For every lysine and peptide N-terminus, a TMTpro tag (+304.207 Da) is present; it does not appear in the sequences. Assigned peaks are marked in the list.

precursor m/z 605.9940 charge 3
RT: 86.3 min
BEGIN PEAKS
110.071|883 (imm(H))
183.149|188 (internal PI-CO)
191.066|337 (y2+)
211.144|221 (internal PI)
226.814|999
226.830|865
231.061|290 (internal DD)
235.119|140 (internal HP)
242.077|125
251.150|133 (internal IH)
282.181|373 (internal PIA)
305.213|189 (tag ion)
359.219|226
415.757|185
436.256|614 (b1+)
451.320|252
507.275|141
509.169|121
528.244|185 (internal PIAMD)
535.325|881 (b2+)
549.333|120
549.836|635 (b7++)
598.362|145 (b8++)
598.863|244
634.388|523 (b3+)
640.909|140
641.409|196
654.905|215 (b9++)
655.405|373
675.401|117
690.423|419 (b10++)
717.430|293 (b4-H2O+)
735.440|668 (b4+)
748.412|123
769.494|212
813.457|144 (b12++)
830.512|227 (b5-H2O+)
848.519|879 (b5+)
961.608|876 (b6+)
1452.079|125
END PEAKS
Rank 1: MVVTLIHPIAMDDG
ID confidence: very strong
Competing matches: none
PTMs: only the fixed ones | Chemical formula: C74[13C]7H135N17[15N]2O23S2 | Measured neutral mass: 1814.960 Da | Peptide ends: one end was not made by the enzyme

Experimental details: Digestion of the proteins employed trypsin. Run on Orbitrap Fusion Lumos.